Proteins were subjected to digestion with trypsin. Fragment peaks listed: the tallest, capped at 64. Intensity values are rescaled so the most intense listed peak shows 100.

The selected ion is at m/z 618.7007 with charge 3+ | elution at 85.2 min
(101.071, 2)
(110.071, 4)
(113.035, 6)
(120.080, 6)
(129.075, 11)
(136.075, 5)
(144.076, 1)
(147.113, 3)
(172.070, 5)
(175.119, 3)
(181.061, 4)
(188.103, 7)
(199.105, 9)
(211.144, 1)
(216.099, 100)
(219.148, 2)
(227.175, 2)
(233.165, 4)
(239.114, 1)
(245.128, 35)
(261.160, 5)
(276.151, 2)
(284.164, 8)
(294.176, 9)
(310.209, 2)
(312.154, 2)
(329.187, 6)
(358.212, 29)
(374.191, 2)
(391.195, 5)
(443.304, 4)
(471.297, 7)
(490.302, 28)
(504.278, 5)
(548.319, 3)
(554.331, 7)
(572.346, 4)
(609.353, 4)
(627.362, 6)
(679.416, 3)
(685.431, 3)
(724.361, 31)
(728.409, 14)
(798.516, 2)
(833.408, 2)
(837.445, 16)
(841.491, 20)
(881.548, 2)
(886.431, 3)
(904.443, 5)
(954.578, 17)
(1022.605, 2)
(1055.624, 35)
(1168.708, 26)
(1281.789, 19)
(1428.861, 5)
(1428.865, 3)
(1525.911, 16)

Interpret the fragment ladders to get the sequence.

The precursor m/z of 618.7007 at charge 3+ translates to a neutral mass of 1853.080 Da.

y series, read from the C-terminus, beginning at water plus a proton (19.018):
y1 147.113: +128.095 = K
y ion 490.302: +343.189 = residues left unassigned
y ion 627.362: +137.060 = H
y ion 728.409: +101.047 = T
y ion 841.491: +113.082 = L/I
y ion 954.578: +113.087 = L/I
y ion 1055.624: +101.046 = T
y ion 1168.708: +113.084 = L/I
y ion 1281.789: +113.081 = L/I
y ion 1428.861: +147.072 = F
y ion 1525.911: +97.050 = P
MH+ - last y ion: 328.18 = residues left unassigned

Result: {328.18}PFLLTLLTH{343.189}K, incomplete where a mass is shown. Leu and Ile weigh the same, so both are written L.

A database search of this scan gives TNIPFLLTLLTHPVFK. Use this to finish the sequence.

328.18 Da is TNI, whose residues add up to 328.175.
343.189 Da is PVF, whose residues add up to 343.190.
The peptide's calculated mass is 1853.081 Da.

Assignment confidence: very strong
Assigned peaks: y(1) +K (147.113) | y(4) +PVF (490.302) | y(5) +H (627.362) | y(6) +T (728.409) | y(7) +L (841.491) | y(8) +L (954.578) | y(9) +T (1055.624) | y(10) +L (1168.708) | y(11) +L (1281.789) | y(12) +F (1428.861) | y(13) +P (1525.911) | b(2) +TN (216.099) | b(3)-NH3 (312.154) | a(2) (188.103) | int. IP (211.144) | int. LL (227.175) | int. FL-CO (233.165) | int. TH (239.114) | int. PF (245.128) | int. FL (261.160) | int. IPF (358.212) | int. IPFL (471.297) | int. PFLLT (572.346) | int. PFLLTL (685.431) | immonium H (110.071) | immonium F (120.080)